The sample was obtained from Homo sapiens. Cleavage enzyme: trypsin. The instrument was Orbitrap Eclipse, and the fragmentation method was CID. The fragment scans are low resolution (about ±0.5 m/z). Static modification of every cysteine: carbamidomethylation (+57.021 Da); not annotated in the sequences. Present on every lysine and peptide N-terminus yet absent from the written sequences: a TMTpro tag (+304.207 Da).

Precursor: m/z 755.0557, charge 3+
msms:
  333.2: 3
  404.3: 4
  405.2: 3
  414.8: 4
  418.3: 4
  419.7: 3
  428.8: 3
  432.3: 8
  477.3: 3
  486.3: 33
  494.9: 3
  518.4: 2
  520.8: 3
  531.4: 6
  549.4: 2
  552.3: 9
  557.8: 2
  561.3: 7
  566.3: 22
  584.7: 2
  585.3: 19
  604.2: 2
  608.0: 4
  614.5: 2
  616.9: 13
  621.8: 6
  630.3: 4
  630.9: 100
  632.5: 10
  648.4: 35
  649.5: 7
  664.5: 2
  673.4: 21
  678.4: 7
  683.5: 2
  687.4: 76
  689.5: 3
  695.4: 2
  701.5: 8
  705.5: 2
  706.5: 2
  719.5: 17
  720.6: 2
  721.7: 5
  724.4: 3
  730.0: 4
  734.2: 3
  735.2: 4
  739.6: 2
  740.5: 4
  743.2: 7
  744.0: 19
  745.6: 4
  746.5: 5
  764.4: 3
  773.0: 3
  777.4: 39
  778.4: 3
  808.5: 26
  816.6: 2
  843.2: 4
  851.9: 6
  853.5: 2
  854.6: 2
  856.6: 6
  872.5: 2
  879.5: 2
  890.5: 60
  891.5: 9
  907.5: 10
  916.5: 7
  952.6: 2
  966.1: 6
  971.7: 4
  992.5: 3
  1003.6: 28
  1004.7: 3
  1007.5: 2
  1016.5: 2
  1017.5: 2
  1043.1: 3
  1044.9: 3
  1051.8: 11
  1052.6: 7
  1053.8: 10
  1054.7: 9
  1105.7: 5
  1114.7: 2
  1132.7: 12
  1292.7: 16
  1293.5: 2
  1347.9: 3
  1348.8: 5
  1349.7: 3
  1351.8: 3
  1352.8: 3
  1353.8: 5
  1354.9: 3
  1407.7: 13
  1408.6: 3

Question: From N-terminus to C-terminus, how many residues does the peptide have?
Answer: Residues: 17.

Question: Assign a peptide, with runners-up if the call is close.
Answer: LLTSHDCEILESEVTGR (very high)

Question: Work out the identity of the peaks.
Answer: 333.2: y3, 418.3: b1, 432.3: y4, 486.3: b6++, 531.4: b2, 561.3: y5, 566.3: b7++, 630.9: b8++, 632.5: b3, 648.4: y6, 649.5: y6 isotope, 687.4: b9++, 701.5: b4-H2O, 719.5: b4, 720.6: b4 isotope, 744.0: b10++, 773.0: y13++, 777.4: y7, 778.4: y7 isotope, 808.5: b11++, 816.6: y14++, 856.6: b5, 872.5: y8-H2O, 890.5: y8, 891.5: y8 isotope, 907.5: b13-H2O++, 916.5: b13++, 966.1: b14++, 971.7: b6, 1003.6: y9, 1004.7: y9 isotope, 1132.7: y10, 1292.7: y11, 1293.5: y11 isotope, 1407.7: y12, 1408.6: y12 isotope

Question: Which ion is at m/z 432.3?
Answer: m/z 432.3 is due to y4, that is, the last 4 residues (VTGR), charge 1+.

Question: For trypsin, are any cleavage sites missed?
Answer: No missed cleavages.

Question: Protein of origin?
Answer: E3 ubiquitin-protein ligase RNF213 (RNF213, Q63HN8), residues 3324 to 3340.